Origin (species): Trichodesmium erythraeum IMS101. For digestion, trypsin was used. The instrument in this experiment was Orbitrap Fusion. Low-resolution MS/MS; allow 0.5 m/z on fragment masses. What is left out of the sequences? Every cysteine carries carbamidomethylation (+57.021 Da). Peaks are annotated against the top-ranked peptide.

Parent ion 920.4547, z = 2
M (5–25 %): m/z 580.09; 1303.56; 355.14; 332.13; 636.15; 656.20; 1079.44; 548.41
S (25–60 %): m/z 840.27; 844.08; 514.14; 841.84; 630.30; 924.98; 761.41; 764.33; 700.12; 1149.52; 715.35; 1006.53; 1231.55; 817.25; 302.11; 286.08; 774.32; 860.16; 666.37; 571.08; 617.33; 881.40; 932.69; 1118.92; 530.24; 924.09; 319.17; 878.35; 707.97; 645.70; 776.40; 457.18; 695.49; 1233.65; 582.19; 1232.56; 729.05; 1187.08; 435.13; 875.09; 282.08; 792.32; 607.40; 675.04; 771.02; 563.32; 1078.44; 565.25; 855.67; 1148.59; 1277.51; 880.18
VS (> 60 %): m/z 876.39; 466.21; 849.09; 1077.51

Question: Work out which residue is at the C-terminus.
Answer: Arginine, R.

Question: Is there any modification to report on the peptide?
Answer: Yes. What should be reported: oxidation on M7.

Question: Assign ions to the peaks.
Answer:
b_3	302.11
y_3	319.17
b_4-H2O	355.14
b_5-NH3	457.18
y_4	466.21
y_5	565.25
y_13-H2O 2+	675.04
y_7	764.33
y_8	878.35
y_9	1006.53
y_10	1077.51
y_10 iso1	1078.44
y_11	1148.59
y_12-H2O	1277.51

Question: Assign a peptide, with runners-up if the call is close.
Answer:
1) SLTATAM[Oxidation]AAQNQAVFSGR - 0.99

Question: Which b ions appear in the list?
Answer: b3.